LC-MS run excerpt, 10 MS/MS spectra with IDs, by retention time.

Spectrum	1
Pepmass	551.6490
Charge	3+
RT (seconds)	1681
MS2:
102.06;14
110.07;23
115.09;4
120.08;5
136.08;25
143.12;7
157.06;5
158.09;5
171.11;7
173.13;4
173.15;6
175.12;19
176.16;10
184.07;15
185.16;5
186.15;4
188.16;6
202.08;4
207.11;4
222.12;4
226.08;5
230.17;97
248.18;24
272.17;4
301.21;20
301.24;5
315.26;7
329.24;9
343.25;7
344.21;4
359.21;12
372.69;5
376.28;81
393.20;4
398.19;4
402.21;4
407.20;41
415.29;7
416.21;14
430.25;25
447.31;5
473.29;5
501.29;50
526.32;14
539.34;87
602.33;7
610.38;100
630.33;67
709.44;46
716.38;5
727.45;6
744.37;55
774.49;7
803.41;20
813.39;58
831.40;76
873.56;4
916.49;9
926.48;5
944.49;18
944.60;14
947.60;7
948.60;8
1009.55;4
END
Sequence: [+229.1629]-EAAENSLVAYK[+229.1629] (confident)
Formula: C68[13C]8H123N15[15N]2O23 | Precursor mass error: +3.9 ppm | Intensity explained: 72% | Bonds covered: 10 of 10 | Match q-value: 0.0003 | Protein's organism: Homo sapiens
Fragment assignments: 376.28 -> y1+ | 539.34 -> y2+ | 610.38 -> y3+ | 709.44 -> y4+ | 359.21 -> b1+ | 430.25 -> b2+ | 501.29 -> b3+ | 630.33 -> b4+ | 744.37 -> b5+ | 831.40 -> b6+ | 944.49 -> b7+ | 813.39 -> b6-H2O+ | 926.48 -> b7-H2O+ | 473.29 -> a3+ | 602.33 -> a4+ | 716.38 -> a5+ | 803.41 -> a6+ | 916.49 -> a7+ | 143.12 -> VA-CO internal | 171.11 -> VA internal | 184.07 -> NS-H2O internal | 202.08 -> NS internal | 102.06 -> immonium E | 136.08 -> immonium Y | 230.17 -> whole tag

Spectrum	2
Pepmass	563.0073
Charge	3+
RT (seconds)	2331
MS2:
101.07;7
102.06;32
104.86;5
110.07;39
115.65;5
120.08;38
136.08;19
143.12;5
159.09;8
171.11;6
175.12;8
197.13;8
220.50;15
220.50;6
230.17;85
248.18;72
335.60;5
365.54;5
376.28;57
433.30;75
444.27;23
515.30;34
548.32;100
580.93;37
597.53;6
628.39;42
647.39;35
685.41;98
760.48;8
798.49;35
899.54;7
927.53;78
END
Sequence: [+229.1629]-VDAIGLELVDGK[+229.1629] (confident)
Formula: C70[13C]8H133N15[15N]2O23 | Precursor mass error: +1.9 ppm | Intensity explained: 72% | Bonds covered: 10 of 11 | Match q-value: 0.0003 | Protein's organism: Homo sapiens
Fragment assignments: 376.28 -> y1+ | 433.30 -> y2+ | 548.32 -> y3+ | 647.39 -> y4+ | 760.48 -> y5+ | 444.27 -> b2+ | 515.30 -> b3+ | 628.39 -> b4+ | 685.41 -> b5+ | 798.49 -> b6+ | 927.53 -> b7+ | 899.54 -> a7+ | 143.12 -> IG-CO internal | 171.11 -> IG internal | 102.06 -> immonium E | 230.17 -> whole tag

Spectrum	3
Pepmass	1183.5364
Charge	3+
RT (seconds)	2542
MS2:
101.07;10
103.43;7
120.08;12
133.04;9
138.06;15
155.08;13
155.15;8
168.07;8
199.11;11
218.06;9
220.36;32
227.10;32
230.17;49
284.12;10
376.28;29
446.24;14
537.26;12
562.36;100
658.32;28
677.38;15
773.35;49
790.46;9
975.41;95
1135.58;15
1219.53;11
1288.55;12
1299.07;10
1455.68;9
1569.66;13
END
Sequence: [+229.1629]-SEPDDSDPFSFDGPEIMGC[+57.0215]TGC[+57.0215]QIDWK[+229.1629] (fairly confident)
Formula: C147[13C]8H228N34[15N]2O53S3 | Precursor mass error: +7.0 ppm | Intensity explained: 82% | Bonds covered: 10 of 26 | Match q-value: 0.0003 | Protein's organism: Homo sapiens
Fragment assignments: 376.28 -> y1+ | 562.36 -> y2+ | 677.38 -> y3+ | 790.46 -> y4+ | 1135.58 -> y7+ | 446.24 -> b2+ | 658.32 -> b4+ | 773.35 -> b5+ | 975.41 -> b7+ | 1219.53 -> b9+ | 1288.55 -> b10-H2O+ | 155.08 -> GP internal | 199.11 -> EP-CO internal | 218.06 -> GC[+57.0215] internal | 227.10 -> EP internal | 284.12 -> GPE internal | 101.07 -> immonium Q | 120.08 -> immonium F | 133.04 -> immonium C(cam) | 230.17 -> whole tag

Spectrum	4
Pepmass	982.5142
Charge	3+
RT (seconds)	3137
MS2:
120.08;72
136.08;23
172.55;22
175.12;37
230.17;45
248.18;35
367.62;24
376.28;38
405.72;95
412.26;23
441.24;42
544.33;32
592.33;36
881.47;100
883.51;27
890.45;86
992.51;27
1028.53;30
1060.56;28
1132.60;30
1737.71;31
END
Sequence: [+229.1629]-HSQDLAFLSMLNDIAAVPATAMPFR (fairly confident)
Formula: C129[13C]4H210N33[15N]O37S2 | Precursor mass error: +2.2 ppm | Intensity explained: 60% | Bonds covered: 6 of 24 | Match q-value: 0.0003 | Protein's organism: Homo sapiens
Fragment assignments: 175.12 -> y1+ | 890.45 -> y8+ | 1060.56 -> y10+ | 405.72 -> b5++ | 881.47 -> b6+ | 441.24 -> b6++ | 1028.53 -> b7+ | 120.08 -> immonium F | 230.17 -> whole tag

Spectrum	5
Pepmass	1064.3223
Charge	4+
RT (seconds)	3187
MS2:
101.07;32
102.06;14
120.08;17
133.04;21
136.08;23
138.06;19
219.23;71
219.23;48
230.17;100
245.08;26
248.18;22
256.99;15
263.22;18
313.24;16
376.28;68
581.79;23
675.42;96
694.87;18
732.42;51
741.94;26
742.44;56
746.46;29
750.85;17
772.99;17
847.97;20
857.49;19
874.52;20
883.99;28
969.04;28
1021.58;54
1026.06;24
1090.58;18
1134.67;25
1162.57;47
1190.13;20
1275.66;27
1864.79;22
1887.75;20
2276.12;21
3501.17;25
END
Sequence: [+229.1629]-MLVVLLQANRDPDAGIDEAQVEQDAQALFQAGELK[+229.1629] (fairly confident)
Formula: C180[13C]8H307N47[15N]2O60S | Precursor mass error: +4.5 ppm | Intensity explained: 46% | Bonds covered: 11 of 34 | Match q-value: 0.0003 | Protein's organism: Homo sapiens
Fragment assignments: 376.28 -> y1+ | 675.42 -> y4+ | 746.46 -> y5+ | 874.52 -> y6+ | 1021.58 -> y7+ | 1134.67 -> y8+ | 741.94 -> b11++ | 847.97 -> b13++ | 1026.06 -> b17++ | 1090.58 -> b18++ | 1190.13 -> b20++ | 857.49 -> y6-NH3+ | 101.07 -> immonium Q | 102.06 -> immonium E | 120.08 -> immonium F | 230.17 -> whole tag

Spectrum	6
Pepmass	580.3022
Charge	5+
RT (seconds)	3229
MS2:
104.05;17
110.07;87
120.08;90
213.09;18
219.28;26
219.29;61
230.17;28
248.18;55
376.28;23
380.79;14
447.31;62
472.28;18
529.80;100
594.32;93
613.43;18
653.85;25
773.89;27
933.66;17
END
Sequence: [+229.1629]-LRFPAEDEFPDLSAHNNHMAK[+229.1629] (fairly confident)
Formula: C123[13C]8H199N33[15N]2O37S | Precursor mass error: +1.7 ppm | Intensity explained: 72% | Bonds covered: 6 of 20 | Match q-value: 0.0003 | Protein's organism: Homo sapiens
Fragment assignments: 376.28 -> y1+ | 447.31 -> y2+ | 472.28 -> b6++ | 529.80 -> b7++ | 594.32 -> b8++ | 773.89 -> b11++ | 213.09 -> PD internal | 104.05 -> immonium M | 110.07 -> immonium H | 120.08 -> immonium F | 230.17 -> whole tag

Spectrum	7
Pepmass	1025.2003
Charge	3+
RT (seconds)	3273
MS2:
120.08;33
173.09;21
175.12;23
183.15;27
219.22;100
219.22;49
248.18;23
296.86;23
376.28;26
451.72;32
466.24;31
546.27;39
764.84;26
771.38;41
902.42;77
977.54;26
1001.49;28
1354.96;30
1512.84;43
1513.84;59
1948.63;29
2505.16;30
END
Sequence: [+229.1629]-SNDPQMVAENFVPPLLDAVLIDYQR (fairly confident)
Formula: C135[13C]4H218N33[15N]O42S | Precursor mass error: -0.1 ppm | Intensity explained: 49% | Bonds covered: 8 of 24 | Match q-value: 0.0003 | Protein's organism: Homo sapiens
Fragment assignments: 175.12 -> y1+ | 466.24 -> y3+ | 977.54 -> y8+ | 1512.84 -> y13+ | 546.27 -> b3+ | 771.38 -> b5+ | 902.42 -> b6+ | 1001.49 -> b7+ | 120.08 -> immonium F | 1513.84 -> y13+ isotope

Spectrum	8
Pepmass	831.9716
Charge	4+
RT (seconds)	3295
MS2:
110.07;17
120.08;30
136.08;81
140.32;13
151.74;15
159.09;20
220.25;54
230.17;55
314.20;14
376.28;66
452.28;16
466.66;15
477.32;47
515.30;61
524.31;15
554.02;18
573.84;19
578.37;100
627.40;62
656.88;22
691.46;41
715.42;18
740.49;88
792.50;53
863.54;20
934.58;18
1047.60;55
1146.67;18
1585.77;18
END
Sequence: [+229.1629]-VIQGLYSGVTTVELDTLAAETAATLTTK[+229.1629] (fairly confident)
Formula: C142[13C]8H252N32[15N]2O49 | Precursor mass error: +2.7 ppm | Intensity explained: 66% | Bonds covered: 11 of 27 | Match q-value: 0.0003 | Protein's organism: Homo sapiens
Fragment assignments: 376.28 -> y1+ | 477.32 -> y2+ | 578.37 -> y3+ | 691.46 -> y4+ | 792.50 -> y5+ | 863.54 -> y6+ | 934.58 -> y7+ | 627.40 -> b4+ | 740.49 -> b5+ | 1047.60 -> b8+ | 1146.67 -> b9+ | 136.08 -> immonium Y | 230.17 -> whole tag

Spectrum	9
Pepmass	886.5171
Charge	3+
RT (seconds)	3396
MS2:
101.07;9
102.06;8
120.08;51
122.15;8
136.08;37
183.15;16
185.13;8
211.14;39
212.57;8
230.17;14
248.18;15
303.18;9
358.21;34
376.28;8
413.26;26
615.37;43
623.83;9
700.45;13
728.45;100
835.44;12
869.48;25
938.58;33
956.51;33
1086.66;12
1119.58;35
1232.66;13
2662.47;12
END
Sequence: [+229.1629]-GLNTIPLFVQLLYSPIENIQR (fairly confident)
Formula: C121[13C]4H202N29[15N]O33 | Precursor mass error: +5.2 ppm | Intensity explained: 81% | Bonds covered: 8 of 20 | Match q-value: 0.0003 | Protein's organism: Homo sapiens
Fragment assignments: 303.18 -> y2+ | 869.48 -> y7+ | 956.51 -> y8+ | 1119.58 -> y9+ | 1232.66 -> y10+ | 615.37 -> b4+ | 728.45 -> b5+ | 938.58 -> b7+ | 700.45 -> a5+ | 183.15 -> IP-CO internal | 211.14 -> IP internal | 358.21 -> PLF internal | 101.07 -> immonium Q | 102.06 -> immonium E | 120.08 -> immonium F | 136.08 -> immonium Y | 230.17 -> whole tag

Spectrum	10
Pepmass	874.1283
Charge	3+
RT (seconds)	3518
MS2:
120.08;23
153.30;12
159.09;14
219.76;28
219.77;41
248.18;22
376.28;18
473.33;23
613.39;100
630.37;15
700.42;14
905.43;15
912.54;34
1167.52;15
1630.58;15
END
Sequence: [+229.1629]-AQALLADVDTLLFDC[+57.0215]DGVLWR (fairly confident)
Formula: C115[13C]4H187N28[15N]O35S | Precursor mass error: +2.3 ppm | Intensity explained: 56% | Bonds covered: 5 of 20 | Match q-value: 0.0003 | Protein's organism: Homo sapiens
Fragment assignments: 630.37 -> y5+ | 905.43 -> y7+ | 1167.52 -> y9+ | 613.39 -> b4+ | 912.54 -> b7+ | 120.08 -> immonium F | 159.09 -> immonium W

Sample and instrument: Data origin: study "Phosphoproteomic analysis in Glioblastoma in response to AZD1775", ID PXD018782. Organism of origin: Homo sapiens. The protease here was trypsin. Fragment ions were generated by HCD.